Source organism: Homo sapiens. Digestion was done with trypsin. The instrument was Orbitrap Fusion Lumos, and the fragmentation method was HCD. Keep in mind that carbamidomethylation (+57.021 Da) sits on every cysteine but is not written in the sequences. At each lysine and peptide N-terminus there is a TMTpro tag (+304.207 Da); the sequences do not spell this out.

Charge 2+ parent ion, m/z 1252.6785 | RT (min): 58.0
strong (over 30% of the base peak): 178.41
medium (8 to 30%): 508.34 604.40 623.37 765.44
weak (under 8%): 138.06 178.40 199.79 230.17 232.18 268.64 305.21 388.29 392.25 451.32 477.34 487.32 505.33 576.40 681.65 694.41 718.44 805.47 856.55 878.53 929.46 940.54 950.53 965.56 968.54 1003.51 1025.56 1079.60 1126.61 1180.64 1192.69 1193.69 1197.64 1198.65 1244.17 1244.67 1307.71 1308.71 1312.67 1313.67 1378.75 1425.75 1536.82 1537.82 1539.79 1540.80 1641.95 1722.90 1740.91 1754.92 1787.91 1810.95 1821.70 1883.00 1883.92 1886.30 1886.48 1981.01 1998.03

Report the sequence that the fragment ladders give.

The precursor at m/z 1252.6785 with charge 2+ has a neutral mass of 2503.342 Da.

y-ion series, C-terminus onward, starting at 19.018 (water plus a proton):
y1 451.32: +432.30 = K(+304.21)
y2 508.34: +57.02 = G
y3 623.37: +115.03 = D
y4 694.41: +71.04 = A
y5 765.44: +71.03 = A
y6 878.53: +113.09 = L/I
y7 965.56: +87.03 = S
y8 1079.60: +114.04 = N
y9 1192.69: +113.09 = L/I
y10 1307.71: +115.02 = D
y11 1378.75: +71.04 = A
y13 1536.82: +158.07 = a gap consistent with A + S, or G + T
MH+ minus the last y ion: 967.53 = a stretch that the mass alone does not identify

Beginning at a proton (1.007), read the b ions from the N-terminus:
b1 392.25: +391.24 = S with the terminal +304.21
b2 505.33: +113.08 = L/I
b3 604.40: +99.07 = V
b4 718.44: +114.04 = N
b5 805.47: +87.03 = S
b6 968.54: +163.07 = Y
b7 1025.56: +57.02 = G
b8 1126.61: +101.05 = T
b9 1197.64: +71.03 = A
b10 1312.67: +115.03 = D
b11 1425.75: +113.08 = L/I
b12 1539.79: +114.04 = N
b(n) 1810.95: +271.16 = a stretch that the mass alone does not identify

Peptide matched to the spectrum: SLVNSYGTADINSLAADGK, computed mass 2503.342 Da. Caveat: nothing in these steps tells L from I.

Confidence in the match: near certain, 99%
Ion assignments:
mz,ion
508.34,y2
604.40,b3
765.44,y5
623.37,y3
505.33,b2
718.44,b4
1244.67,parent-NH3²⁺+i
392.25,b1
1313.67,b10+i
1312.67,b10
805.47,b5
694.41,y4
1079.60,y8
965.56,y7
968.54,b6
451.32,y1
1537.82,y13+i
305.21,cleaved tag
878.53,y6
1126.61,b8
1244.17,parent-NH3²⁺
1540.80,b12+i
477.34,a2
1425.75,b11
1378.75,y11
1536.82,y13
1192.69,y9
576.40,a3
1308.71,y10+i
1198.65,b9+i
1307.71,y10
487.32,b2-H2O
1025.56,b7
1197.64,b9
1539.79,b12
950.53,b6-H2O
940.54,a6
1810.95,b15
1883.92,y16-NH3
1722.90,b14-NH3